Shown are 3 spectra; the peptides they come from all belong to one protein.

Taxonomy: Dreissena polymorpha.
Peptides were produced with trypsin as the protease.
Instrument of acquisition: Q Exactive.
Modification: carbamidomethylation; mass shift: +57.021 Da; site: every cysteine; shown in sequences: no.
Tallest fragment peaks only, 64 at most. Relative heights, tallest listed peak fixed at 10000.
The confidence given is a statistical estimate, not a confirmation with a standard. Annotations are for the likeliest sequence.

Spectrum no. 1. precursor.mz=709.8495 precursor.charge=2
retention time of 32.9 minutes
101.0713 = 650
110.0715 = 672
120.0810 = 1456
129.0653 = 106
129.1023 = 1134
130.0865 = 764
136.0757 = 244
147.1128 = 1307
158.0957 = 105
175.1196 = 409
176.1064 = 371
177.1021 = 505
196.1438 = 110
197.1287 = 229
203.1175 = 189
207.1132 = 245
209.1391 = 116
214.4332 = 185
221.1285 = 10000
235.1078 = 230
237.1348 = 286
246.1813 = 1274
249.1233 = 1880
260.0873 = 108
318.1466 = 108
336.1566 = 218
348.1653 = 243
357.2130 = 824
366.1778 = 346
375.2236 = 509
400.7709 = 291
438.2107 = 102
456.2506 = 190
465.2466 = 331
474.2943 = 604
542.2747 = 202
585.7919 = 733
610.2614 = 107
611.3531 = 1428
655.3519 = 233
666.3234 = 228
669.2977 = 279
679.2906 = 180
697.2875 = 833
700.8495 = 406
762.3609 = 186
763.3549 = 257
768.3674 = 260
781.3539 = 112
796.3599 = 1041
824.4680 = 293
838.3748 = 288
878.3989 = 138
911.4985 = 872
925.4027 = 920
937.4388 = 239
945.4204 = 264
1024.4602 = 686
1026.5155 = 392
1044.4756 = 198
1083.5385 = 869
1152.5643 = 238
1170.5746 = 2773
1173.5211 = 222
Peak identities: 147.11 [y1+ +K], 246.18 [y2+ +V], 375.22 [y3+ +E], 474.29 [y4+ +V], 611.35 [y5+ +H], 824.47 [y7+ +NV], 911.50 [y8+ +S], 456.25 [y8++], 1026.52 [y9+ +D], 1083.54 [y10+ +G], 542.27 [y10++], 1170.57 [y11+ +S], 585.79 [y11++], 249.12 [b2+ +TF], 336.16 [b3+ +S], 1044.48 [b10+], 1173.52 [b11+ +E], 129.10 [y1-H2O+], 130.09 [y1-NH3+], 357.21 [y3-H2O+], 1152.56 [y11-H2O+], 318.15 [b3-H2O+], 221.13 [a2+], 700.85 [precursor-H2O++], 207.11 [FS-CO internal], 209.14 [VH-CO internal], 235.11 [FS internal], 237.13 [VH internal], 260.09 [SGD internal], 348.17 [HVE-H2O internal], 366.18 [HVE internal], 438.21 [SNVH internal], 465.25 [VHVE internal], 110.07 [imm H], 120.08 [imm F]
Match: TFSGDSNVHVEVK
Probability: 99%
Not ruled out: none

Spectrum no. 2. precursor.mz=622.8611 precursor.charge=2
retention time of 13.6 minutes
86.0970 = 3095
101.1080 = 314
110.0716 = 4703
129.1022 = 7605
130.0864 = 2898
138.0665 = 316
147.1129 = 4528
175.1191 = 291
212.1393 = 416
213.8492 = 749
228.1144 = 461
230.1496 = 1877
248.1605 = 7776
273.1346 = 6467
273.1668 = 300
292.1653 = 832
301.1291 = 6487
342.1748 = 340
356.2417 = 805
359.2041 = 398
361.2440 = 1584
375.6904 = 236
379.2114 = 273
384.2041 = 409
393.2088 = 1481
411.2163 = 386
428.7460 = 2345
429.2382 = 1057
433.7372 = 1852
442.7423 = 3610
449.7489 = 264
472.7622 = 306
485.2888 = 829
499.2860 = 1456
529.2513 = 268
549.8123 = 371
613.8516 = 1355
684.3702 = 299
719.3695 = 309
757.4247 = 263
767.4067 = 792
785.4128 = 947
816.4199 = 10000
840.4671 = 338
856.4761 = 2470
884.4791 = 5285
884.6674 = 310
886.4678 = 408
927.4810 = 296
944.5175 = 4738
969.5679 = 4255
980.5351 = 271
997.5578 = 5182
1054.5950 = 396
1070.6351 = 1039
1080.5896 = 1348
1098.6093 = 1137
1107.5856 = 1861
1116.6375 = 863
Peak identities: 147.11 [y1+ +K], 248.16 [y2+ +T], 361.24 [y3+ +I], 356.24 [b3+ +KAR], 684.37 [b6+ +PCA], 785.41 [b7+ +T], 393.21 [b7++], 884.48 [b8+ +V], 442.74 [b8++], 997.56 [b9+ +I], 499.29 [b9++], 1098.61 [b10+ +T], 549.81 [b10++], 129.10 [y1-H2O+], 130.09 [y1-NH3+], 230.15 [y2-H2O+], 767.41 [b7-H2O+], 384.20 [b7-H2O++], 433.74 [b8-H2O++], 980.54 [b9-NH3+], 1080.59 [b10-H2O+], 101.11 [a1+], 969.57 [a9+], 613.85 [precursor-H2O++], 86.10 [imm L/I]
Match: KARPCATVITK
Probability: 99%
Not ruled out: none
Probable co-eluting peptide: HYKPSSSVPSR (2+, m/z 622.82): 175.12 [y1+], 301.13 [b2+], 359.20 [y3+], 719.37 [y7+], 816.42 [y8+], 944.52 [y9+], 1107.59 [y10+]

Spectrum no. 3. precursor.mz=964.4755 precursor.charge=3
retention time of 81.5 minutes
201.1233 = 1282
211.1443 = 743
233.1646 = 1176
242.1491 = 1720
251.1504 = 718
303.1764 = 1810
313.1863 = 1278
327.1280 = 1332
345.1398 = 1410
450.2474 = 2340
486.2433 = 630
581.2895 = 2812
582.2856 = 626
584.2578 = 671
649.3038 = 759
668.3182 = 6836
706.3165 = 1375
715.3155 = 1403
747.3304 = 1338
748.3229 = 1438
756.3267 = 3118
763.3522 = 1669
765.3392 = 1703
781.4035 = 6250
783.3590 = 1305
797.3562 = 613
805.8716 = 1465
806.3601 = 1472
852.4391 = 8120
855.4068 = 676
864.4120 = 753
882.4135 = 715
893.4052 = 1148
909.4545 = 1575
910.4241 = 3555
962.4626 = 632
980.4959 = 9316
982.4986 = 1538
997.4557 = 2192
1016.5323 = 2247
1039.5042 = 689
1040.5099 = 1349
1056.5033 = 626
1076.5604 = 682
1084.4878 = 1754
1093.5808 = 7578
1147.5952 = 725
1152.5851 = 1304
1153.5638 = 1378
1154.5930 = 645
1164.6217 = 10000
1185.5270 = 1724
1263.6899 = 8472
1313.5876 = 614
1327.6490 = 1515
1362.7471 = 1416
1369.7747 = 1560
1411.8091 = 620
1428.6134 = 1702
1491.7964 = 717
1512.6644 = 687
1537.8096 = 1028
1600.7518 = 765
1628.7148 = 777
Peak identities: 303.18 [y3+ +GAR], 450.25 [y4+ +F], 581.29 [y5+ +M], 668.32 [y6+ +S], 781.40 [y7+ +L], 852.44 [y8+ +A], 980.50 [y9+ +Q], 1093.58 [y10+ +L], 1164.62 [y11+ +A], 1263.69 [y12+ +V], 1362.75 [y13+ +V], 486.24 [b4+], 649.30 [b5+ +Y], 706.32 [b6+ +G], 763.35 [b7+ +G], 910.42 [b8+ +F], 997.46 [b9+ +S], 1084.49 [b10+ +S], 1185.53 [b11+ +T], 1313.59 [b12+ +Q], 1428.61 [b13+ +D], 765.34 [b14++ +T], 1628.71 [b15+ +V], 864.41 [b16++ +V], 1076.56 [y10-NH3+], 1147.60 [y11-NH3+], 982.50 [y19-H2O++], 893.41 [b8-NH3+], 584.26 [b11-H2O++], 1512.66 [b14-NH3+], 756.33 [b14-H2O++], 805.87 [b15-H2O++], 806.36 [b15-NH3++], 855.41 [b16-H2O++], 201.12 [TV internal], 242.15 [LQ internal], 313.19 [ALQ internal], 327.13 [TQD-H2O internal], 345.14 [TQD internal]
Match: QRNSYGGFSSTQDTVVALQALSMFGAR
Probability: 95%
Not ruled out: none

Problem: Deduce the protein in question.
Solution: Alpha-2-macroglobulin (DPMN_107739, A0A9D4K7I7).